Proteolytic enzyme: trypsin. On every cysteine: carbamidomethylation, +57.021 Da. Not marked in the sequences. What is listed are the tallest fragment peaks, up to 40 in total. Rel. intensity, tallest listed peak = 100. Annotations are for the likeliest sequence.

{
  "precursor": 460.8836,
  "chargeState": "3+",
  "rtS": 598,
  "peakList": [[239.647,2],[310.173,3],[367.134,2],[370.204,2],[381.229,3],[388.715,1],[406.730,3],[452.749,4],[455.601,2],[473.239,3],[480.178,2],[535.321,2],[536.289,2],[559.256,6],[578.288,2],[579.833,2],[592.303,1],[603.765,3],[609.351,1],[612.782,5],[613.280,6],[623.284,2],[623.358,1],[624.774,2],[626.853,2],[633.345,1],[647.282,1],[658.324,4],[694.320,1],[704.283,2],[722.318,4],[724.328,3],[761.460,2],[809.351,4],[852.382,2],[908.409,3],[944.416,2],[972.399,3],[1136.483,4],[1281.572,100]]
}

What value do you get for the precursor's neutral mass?
The expression (m/z − 1.00728) × 3 evaluates to 1379.629 Da.

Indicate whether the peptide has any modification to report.
No, there is none to report.

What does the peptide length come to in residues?
11 residues long.

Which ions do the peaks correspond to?
310.173	y2
473.239	y3
603.765	y9-H2O^2
612.782	y9^2
613.280	y9^2 M+1
658.324	b6
852.382	y6
908.409	b8
1281.572	y10

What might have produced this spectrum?
VGDRTEYSYYK
Posterior probability: 98%

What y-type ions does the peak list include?
y2, y3, y6, y9 and y10.

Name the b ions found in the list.
b6 and b8.